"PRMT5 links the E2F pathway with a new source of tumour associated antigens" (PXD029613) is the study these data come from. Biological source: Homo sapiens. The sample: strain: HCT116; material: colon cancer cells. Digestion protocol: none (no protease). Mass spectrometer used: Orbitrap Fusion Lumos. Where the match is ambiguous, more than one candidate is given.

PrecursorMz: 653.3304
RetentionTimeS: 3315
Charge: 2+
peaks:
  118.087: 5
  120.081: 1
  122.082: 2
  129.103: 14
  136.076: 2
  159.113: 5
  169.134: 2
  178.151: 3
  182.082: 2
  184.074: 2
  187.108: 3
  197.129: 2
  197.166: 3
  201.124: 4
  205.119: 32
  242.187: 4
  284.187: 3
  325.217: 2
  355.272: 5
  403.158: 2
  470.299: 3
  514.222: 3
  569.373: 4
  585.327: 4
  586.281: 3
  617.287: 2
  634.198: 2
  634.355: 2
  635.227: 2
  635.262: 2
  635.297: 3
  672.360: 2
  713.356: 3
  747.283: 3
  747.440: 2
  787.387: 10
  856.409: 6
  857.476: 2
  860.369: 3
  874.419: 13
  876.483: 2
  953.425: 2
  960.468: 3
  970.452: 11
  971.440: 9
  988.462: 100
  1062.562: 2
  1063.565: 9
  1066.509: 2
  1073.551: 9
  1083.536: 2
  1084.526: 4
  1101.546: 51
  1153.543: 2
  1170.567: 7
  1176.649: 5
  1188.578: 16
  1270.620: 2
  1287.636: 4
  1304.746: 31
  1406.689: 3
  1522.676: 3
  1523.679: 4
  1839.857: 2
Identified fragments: 118.087 = y1 +V, 205.119 = y2 +S, 242.187 = b2 +KI, 355.272 = b3 +I, 470.299 = b4 +D, 585.327 = b5 +D, 672.360 = b6 +S, 787.387 = b7 +D, 874.419 = b8 +S, 988.462 = b9 +N, 1101.546 = b10 +L, 1188.578 = b11 +S, 187.108 = y2-18, 856.409 = b8-18, 970.452 = b9-18, 971.440 = b9-17, 1083.536 = b10-18, 1084.526 = b10-17, 1170.567 = b11-18, 586.281 = b11-17^2, 960.468 = a9, 1073.551 = a10, 201.124 = internal LS
Shortlist:
1. KIIDDSDSNLSV, likely
2. KILDDSDSNLSV, unlikely
Mass alone cannot separate the I and L versions.
Neutral mass: 1304.646 Da